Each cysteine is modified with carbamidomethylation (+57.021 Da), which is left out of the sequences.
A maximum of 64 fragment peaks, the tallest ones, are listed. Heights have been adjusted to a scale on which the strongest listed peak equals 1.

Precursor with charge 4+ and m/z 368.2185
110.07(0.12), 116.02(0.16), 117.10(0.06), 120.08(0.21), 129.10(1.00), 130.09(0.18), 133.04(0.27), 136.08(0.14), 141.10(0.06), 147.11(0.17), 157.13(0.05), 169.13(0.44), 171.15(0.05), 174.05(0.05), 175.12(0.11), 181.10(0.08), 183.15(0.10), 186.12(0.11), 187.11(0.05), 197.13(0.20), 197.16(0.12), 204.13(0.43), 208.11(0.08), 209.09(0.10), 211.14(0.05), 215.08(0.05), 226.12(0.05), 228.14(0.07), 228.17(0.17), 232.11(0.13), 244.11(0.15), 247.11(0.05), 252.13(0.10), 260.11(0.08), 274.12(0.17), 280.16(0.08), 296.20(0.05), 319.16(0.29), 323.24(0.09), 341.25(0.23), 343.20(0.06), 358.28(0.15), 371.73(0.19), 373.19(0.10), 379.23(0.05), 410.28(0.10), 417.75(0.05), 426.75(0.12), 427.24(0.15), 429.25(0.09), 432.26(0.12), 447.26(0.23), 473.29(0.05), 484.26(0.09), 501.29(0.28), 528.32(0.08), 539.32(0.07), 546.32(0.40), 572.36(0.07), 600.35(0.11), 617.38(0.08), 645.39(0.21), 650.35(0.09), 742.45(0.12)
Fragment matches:
129.10 → y1-18
130.09 → y1-17
133.04 → imm(C(cam))
147.11 → y1
169.13 → PV-28 internal
186.12 → y2-18
187.11 → y2-17
197.13 → PV internal
204.13 → y2
211.14 → b2-17
226.12 → QP internal
228.14 → VQ internal
228.17 → b2
232.11 → CV-28 internal
260.11 → CV internal
274.12 → IC internal
296.20 → PVV internal
319.16 → y3
323.24 → b3-18
341.25 → b3
371.73 → y7(2+)
373.19 → VIC internal
426.75 → y8-18(2+)
427.24 → y8-17(2+)
429.25 → y4-18
447.26 → y4
473.29 → a4
484.26 → b4-17
501.29 → b4
528.32 → y5-18
546.32 → y5
572.36 → a5
600.35 → b5
645.39 → y6
742.45 → y7
Top candidate: KVICVQPVVKDGK
Reliability: 99%
Theoretical neutral mass: 1468.8436 Da | Mass error: +0.9 ppm | Matched intensity: 71% | Bond coverage: 11 of 12 | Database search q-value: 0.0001 | Neutral mass: 1468.845 Da | Stretches of unproven order: K1-V2

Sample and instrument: For digestion, trypsin was used.